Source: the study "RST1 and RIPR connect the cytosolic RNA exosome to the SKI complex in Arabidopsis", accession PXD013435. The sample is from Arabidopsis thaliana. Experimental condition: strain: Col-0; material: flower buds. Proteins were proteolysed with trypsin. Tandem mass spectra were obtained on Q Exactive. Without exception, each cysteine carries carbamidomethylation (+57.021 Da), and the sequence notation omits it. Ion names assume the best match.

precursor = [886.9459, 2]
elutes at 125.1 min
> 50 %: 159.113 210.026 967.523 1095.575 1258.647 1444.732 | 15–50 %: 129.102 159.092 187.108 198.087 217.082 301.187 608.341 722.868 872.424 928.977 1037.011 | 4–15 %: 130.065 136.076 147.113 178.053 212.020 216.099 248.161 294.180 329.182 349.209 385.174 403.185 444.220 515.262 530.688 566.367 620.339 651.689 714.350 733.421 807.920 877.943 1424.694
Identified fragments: 129.102 y1-H2O; 136.076 immonium Y; 147.113 y1; 159.092 immonium W; 198.087 b3-H2O; 216.099 b3; 217.082 int. DT; 248.161 y2; 301.187 a4; 329.182 b4; 349.209 y3; 515.262 b5; 620.339 y5; 714.350 y11-NH3^2; 722.868 y11^2; 733.421 y6; 807.920 y13^2; 877.943 prec-H2O^2; 967.523 y8; 1095.575 y9; 1258.647 y10; 1424.694 b12; 1444.732 y11
Best hit: ASGLWYQSFLRDTTK (confidence 90%)
Modifications: none; Molecular formula: C81H121N21O24; Monoisotopic mass: 1771.8893 Da; Explained intensity: 57%; Cleavages seen: 11 of 14; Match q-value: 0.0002; Residues the ladder does not order: A1-S2, S8-F9, R11-D12